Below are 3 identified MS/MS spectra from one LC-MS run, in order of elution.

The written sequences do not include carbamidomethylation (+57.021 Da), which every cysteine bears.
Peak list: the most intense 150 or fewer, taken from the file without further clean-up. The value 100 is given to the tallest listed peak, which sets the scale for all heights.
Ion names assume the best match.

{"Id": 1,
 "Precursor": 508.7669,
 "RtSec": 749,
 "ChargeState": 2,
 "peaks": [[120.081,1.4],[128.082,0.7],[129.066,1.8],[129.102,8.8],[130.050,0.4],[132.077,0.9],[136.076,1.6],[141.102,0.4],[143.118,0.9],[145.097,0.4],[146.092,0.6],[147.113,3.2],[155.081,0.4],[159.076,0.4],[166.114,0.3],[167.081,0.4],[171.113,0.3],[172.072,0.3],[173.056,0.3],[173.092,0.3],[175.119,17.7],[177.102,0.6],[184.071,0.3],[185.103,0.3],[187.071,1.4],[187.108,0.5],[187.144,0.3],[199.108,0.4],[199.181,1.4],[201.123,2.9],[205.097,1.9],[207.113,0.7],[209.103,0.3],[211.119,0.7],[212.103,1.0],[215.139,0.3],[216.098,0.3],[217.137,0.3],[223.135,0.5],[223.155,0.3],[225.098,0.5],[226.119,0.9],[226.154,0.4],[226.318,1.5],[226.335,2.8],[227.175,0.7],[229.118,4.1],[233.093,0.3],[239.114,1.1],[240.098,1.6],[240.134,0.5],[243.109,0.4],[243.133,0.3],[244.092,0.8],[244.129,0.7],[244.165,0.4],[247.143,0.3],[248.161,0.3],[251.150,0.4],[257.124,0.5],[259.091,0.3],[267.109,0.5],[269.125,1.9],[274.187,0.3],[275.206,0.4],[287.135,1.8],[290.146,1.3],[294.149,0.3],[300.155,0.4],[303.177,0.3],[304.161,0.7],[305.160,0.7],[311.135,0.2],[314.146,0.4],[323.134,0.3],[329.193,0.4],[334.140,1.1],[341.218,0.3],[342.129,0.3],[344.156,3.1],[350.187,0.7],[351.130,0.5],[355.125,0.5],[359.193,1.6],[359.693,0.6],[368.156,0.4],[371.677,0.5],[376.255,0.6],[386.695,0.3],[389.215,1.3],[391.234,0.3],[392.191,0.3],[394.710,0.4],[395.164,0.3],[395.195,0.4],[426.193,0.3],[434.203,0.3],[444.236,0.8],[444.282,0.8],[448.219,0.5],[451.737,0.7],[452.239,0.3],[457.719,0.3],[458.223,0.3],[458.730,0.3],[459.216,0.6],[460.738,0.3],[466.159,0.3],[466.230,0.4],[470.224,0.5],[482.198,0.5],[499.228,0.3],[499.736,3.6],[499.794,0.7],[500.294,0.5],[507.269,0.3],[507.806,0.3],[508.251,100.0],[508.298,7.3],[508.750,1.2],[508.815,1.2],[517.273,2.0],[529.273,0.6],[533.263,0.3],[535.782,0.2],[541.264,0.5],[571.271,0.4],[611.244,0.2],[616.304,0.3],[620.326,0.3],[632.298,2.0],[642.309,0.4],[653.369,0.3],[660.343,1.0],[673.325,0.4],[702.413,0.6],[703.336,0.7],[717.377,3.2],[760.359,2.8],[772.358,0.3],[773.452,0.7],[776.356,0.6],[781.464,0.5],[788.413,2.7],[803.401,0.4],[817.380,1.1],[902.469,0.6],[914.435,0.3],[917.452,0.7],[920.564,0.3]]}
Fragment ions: 147.113 y1, 248.161 y2, 376.255 y3, 620.326 y5, 717.377 y6, 359.193 y6++, 788.413 y7, 394.710 y7++, 917.452 y8, 229.118 b2, 300.155 b3, 129.102 y1-H2O, 350.187 y6-H2O++, 201.123 a2, 359.693 y6++ isotope
Assignment: VEAPEDKTK
Chance of being right: 0.98
Bonds covered: 7 of 8 | From protein: Heat shock 70 kDa protein 4L (Hspa4l, F7F2F3) | Protein's organism: Rattus norvegicus
Another precursor seems to contribute: QQQDQVDR, 2+, precursor 508.74. Ions: 175.119 y1, 257.124 b2, 290.146 y2, 389.215 y3, 517.273 y4, 632.298 y5, 760.359 y6

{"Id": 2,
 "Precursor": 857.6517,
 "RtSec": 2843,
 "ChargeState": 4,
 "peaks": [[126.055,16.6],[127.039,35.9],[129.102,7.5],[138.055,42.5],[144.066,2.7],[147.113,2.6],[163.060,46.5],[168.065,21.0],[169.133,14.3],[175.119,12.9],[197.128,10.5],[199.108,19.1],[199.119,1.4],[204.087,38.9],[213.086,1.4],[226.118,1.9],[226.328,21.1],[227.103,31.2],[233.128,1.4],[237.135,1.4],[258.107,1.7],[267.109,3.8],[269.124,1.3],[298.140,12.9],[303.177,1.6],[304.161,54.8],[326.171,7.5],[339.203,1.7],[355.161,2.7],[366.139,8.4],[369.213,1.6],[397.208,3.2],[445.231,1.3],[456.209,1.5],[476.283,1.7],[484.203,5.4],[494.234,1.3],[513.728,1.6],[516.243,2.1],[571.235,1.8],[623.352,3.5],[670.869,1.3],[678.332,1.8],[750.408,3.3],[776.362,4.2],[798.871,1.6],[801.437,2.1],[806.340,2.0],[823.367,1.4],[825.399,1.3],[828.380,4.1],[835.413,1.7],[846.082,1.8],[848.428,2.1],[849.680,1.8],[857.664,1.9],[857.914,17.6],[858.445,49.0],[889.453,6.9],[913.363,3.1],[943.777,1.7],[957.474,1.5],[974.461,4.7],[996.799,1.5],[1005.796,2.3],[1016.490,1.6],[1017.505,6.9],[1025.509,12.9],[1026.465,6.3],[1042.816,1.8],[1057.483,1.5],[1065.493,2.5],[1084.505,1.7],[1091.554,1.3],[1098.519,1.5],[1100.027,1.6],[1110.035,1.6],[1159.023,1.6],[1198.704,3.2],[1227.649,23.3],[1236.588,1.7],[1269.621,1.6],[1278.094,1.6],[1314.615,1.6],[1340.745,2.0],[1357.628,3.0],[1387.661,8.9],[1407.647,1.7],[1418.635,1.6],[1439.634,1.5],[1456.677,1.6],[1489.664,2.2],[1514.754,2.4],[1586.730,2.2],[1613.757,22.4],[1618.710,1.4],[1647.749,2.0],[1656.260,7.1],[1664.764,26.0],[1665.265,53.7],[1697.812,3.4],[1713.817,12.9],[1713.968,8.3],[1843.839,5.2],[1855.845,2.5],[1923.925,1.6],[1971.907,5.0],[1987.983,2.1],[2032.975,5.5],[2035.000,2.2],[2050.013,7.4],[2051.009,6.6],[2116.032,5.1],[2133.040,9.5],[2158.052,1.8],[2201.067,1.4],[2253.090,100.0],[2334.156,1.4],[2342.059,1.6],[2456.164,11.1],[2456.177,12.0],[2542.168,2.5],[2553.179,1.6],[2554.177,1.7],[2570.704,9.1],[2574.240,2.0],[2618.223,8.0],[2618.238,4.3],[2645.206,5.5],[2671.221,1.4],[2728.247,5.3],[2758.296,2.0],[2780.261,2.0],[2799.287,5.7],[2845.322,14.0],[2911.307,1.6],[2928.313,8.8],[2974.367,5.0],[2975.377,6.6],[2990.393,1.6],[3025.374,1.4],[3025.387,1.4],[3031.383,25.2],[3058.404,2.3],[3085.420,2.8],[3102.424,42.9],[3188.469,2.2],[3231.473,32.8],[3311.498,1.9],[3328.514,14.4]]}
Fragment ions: 175.119 y1, 304.161 y2, 516.243 y4, 776.362 y6, 974.461 y8, 1387.661 y11, 1613.757 y13, 1843.839 y15, 1971.907 y16, 1159.023 y19++, 2645.206 y22, 2758.296 y23, 2845.322 y24, 2974.367 y25, 3031.383 y26, 3102.424 y27, 3231.473 y28, 3328.514 y29, 1664.764 y29++, 197.128 b2, 326.171 b3, 397.208 b4, 798.871 y13-NH3++, 3085.420 y27-NH3, 3311.498 y29-NH3, 1656.260 y29-NH3++, 169.133 a2, 369.213 a4, 258.107 int EAG, 298.140 int PEA, 355.161 int PEQ, 456.209 int QTEP, 484.203 int EPEQ, 571.235 int PEAGES, 1665.265 y29++ isotope, 2975.377 y25 isotope
Assignment: VPEAGESLATRDTEQTEPEQREPTPYPDER
Chance of being right: 0.99
Bonds covered: 18 of 29

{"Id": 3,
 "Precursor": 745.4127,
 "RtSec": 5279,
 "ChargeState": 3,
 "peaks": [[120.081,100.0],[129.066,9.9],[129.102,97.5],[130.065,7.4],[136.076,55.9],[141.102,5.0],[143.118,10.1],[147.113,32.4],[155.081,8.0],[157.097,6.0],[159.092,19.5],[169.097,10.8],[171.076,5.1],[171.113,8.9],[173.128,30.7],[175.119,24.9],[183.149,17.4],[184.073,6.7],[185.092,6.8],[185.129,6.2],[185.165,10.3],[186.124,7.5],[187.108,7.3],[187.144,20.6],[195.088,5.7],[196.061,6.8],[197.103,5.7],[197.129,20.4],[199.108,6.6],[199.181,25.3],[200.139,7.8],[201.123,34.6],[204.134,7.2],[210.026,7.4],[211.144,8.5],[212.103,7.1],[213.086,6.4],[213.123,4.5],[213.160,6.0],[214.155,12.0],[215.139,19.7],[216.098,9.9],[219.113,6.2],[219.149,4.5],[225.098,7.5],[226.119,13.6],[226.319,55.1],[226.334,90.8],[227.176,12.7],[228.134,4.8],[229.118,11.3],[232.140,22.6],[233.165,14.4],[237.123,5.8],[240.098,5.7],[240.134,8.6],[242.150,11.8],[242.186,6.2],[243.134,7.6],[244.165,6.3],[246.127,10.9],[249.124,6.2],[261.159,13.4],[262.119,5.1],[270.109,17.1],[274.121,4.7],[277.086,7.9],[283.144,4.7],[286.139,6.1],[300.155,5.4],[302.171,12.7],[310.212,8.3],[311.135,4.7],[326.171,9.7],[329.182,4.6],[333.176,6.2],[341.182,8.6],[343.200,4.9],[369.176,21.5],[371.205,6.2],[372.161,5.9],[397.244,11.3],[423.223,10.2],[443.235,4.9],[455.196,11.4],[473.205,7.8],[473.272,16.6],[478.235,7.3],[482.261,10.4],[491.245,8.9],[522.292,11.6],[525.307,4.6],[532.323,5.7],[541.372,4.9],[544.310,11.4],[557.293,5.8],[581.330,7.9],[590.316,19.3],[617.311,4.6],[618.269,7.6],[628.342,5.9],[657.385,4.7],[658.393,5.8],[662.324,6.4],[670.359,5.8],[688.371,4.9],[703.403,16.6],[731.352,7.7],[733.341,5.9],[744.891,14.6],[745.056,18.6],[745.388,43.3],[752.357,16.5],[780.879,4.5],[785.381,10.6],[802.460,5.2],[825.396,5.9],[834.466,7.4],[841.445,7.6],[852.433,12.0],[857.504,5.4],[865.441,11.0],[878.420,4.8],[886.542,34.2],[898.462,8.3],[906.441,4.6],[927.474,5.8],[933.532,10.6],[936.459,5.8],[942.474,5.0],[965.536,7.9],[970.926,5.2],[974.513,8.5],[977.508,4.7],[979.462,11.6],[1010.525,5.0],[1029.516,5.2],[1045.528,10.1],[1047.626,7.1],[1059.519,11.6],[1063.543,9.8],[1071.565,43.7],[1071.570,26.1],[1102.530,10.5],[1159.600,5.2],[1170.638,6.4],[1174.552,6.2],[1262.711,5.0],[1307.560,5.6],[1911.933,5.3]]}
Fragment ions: 147.113 y1, 204.134 y2, 333.176 y3, 491.245 y5, 246.127 y5++, 590.316 y6, 703.403 y7, 802.460 y8, 974.513 y10, 1071.570 y11, 1170.638 y12, 201.123 b2, 302.171 b3, 852.433 b8, 965.536 b9, 129.102 y1-H2O, 186.124 y2-H2O, 187.108 y2-NH3, 237.123 y5-H2O++, 343.200 y7-H2O++, 397.244 b4-H2O, 525.307 b5-H2O, 173.128 a2
Assignment: SLTLQPDPIVVPGDVIVSAEGK
Chance of being right: 0.99
Bonds covered: 14 of 21 | From protein: Ganglioside GM2 activator (Gm2a, A0A8I6A5G9) | Protein's organism: Rattus norvegicus

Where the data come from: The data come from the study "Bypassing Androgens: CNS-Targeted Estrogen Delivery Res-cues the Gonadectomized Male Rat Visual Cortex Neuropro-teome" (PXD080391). Sample origin: Rattus norvegicus. The study asks how androgen deprivation by orchiectomy changes the visual cortex proteome of male Brown Norway rats. It also tests whether brain-targeted estradiol delivery from DHED prodrug eye drops reverses these changes. The discovery comparison is intact (naive) versus orchiectomized rats, n=5 each; a second set compares orchiectomized rats given DHED or vehicle eye drops for 21 days. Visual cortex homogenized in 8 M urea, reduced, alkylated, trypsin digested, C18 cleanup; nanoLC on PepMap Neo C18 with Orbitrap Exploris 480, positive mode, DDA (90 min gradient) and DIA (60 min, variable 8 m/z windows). Recorded for this sample: strain: Brown Norway; material: visual cortex; treatment: orchiectomy. Proteolytic enzyme: trypsin. These spectra were measured on Orbitrap Exploris 480.